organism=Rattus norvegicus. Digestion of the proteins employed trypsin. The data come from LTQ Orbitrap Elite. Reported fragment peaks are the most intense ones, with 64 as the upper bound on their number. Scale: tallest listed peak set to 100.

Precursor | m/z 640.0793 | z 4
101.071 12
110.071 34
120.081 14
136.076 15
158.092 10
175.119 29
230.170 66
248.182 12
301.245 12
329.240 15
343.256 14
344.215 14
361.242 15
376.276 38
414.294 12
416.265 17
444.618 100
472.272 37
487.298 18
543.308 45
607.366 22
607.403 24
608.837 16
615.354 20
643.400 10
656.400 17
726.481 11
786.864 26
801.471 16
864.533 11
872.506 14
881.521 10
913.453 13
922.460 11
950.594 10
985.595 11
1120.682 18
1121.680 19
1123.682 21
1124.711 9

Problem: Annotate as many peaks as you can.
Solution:
175.119	y1
416.265	y3
487.298	y4
615.354	y5
801.471	y7
872.506	y8
985.595	y9
344.215	b1
472.272	b2
543.308	b3
656.400	b4
786.864	b12 2+
922.460	b15 2+
158.092	y1-NH3
913.453	b15-H2O 2+
101.071	Imm-Q
110.071	Imm-H
136.076	Imm-Y
230.170	cleaved tag

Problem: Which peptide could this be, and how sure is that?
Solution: (+229.16)-NQALNTDNYGHDLASVQALQR
How sure: 0.99

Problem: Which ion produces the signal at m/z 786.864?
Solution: The annotation at m/z 786.864 is b12 2+, which stands for the first 12 residues (NQALNTDNYGHD), charge 2+.

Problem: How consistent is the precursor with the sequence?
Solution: From the calculated m/z, 640.0794, an error of -0.1 ppm follows.

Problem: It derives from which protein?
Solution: Spectrin alpha chain, non-erythrocytic 1 (Sptan1, P16086), residues 1253 to 1273 (not unique: other genes encoding it, 2).